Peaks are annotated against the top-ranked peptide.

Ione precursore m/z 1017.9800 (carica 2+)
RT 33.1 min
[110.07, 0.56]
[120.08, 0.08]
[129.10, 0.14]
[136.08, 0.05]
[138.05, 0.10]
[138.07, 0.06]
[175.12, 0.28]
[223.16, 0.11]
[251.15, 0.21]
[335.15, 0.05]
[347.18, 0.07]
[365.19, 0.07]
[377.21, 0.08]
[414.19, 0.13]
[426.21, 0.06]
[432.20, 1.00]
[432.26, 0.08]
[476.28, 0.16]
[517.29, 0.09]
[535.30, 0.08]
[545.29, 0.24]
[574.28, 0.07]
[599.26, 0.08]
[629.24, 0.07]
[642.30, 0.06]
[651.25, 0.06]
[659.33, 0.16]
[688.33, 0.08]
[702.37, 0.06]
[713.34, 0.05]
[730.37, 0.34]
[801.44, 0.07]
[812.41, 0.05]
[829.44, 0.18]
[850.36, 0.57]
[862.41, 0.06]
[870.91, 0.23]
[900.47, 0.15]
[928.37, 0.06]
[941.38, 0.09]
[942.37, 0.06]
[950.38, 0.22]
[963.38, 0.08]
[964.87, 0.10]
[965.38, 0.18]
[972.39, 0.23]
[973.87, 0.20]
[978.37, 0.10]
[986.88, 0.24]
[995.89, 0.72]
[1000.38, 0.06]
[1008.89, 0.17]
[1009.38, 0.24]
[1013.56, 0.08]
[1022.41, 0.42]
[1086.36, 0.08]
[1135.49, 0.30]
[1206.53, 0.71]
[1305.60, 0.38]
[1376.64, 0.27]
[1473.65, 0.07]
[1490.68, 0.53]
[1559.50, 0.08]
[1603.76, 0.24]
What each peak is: 175.12 [y(1) +R]; 335.15 [y(2) +C(+57.02)]; 599.26 [y(4) +YT]; 850.36 [y(7) +GGH]; 1022.41 [y(9) +GD]; 1135.49 [y(10) +L]; 1206.53 [y(11) +A]; 1305.60 [y(12) +V]; 1376.64 [y(13) +A]; 1490.68 [y(14) +N]; 1603.76 [y(15) +L]; 870.91 [y(16)++ +H]; 432.20 [b(3) +FFH]; 545.29 [b(4) +L]; 659.33 [b(5) +N]; 730.37 [b(6) +A]; 829.44 [b(7) +V]; 900.47 [b(8) +A]; 1013.56 [b(9) +L]; 1473.65 [y(14)-NH3]; 862.41 [y(16)-NH3++]; 414.19 [b(3)-H2O]; 642.30 [b(5)-NH3]; 713.34 [b(6)-NH3]; 812.41 [b(7)-NH3]; 517.29 [a(4)]; 702.37 [a(6)]; 801.44 [a(7)]; 223.16 [int. HL-CO]; 251.15 [int. HL]; 365.19 [int. HLN]; 110.07 [imm(H)]; 120.08 [imm(F)]; 136.08 [imm(Y)]
Assignment: FFHLNAVALGDGGHYTC(+57.02)R [99%]
Monoisotopic mass: 2033.9530 Da; Precursor mass error: -3.7 ppm; Intensity explained: 66%; Protein: Alpha-1B-glycoprotein (A1BG, P04217); Organism: Homo sapiens; Precursor neutral mass: 2033.945 Da

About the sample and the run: The sample was prepared from Homo sapiens. Urine ultrafiltration separating proteins (retentate, digested) from endogenous peptides (filtrate); each fractionated into pooled fractions (3-5, 6, 7-9); LC-MS/MS on Q Exactive, duplicate injections. The sample: material: urine; clinical group: healthy; extract: protein fraction (ultrafiltration retentate, digested); fraction: fraction 7-9; method: LC-MS/MS, Q Exactive. Peptides were fragmented with HCD.